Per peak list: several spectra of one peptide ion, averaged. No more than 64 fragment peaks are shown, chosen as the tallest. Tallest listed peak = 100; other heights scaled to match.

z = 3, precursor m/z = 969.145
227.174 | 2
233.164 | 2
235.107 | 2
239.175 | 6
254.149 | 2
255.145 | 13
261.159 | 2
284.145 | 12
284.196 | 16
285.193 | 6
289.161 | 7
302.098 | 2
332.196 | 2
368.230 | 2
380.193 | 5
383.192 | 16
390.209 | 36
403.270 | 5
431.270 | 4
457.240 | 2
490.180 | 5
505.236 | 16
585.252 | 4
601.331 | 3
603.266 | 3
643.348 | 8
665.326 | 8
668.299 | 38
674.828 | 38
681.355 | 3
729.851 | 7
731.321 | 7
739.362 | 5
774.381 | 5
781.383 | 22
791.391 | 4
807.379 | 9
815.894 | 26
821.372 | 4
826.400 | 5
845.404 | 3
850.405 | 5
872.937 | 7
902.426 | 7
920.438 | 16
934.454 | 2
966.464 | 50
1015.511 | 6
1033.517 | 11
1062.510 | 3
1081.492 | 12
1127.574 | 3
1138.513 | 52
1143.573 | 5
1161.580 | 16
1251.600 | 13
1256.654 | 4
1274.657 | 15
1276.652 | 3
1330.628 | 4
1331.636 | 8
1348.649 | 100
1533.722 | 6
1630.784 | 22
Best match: VALFSTGDELQLPGQ(deam)PLGDGQIYDTNR (75%); or VALFSTGDELQ(deam)LPGQPLGDGQIYDTNR (25%)
Too few site-determining ions to place the modification firmly.
Labelled peaks (first sequence):
- y12, 1348.649
- y10, 1138.513
- y8, 966.464
- y5, 668.299
- y12(2+), 674.828
- y3, 390.209
- y6, 781.383
- y4, 505.236
- b9, 920.438
- b11, 1161.580
- b3, 284.196
- internal PLGD, 383.192
- b12, 1274.657
- y11, 1251.600
- y9, 1081.492
- b10, 1033.517
- y15-18(2+), 807.379
- y12-17, 1331.636
- y16(2+), 872.937
- b9-18, 902.426
- y2, 289.161
- b10-18, 1015.511
- b11-18, 1143.573
- a4, 403.270
- y12-18, 1330.628
- b8, 791.391
- b4, 431.270
- b12-18, 1256.654
- b6-18, 601.331
- internal LF, 261.159
- internal GDE, 302.098
- internal LF-28, 233.164
- internal FS, 235.107
- internal ALF, 332.196

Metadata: The origin of the sample is Escherichia coli. Method used for fragmentation: HCD.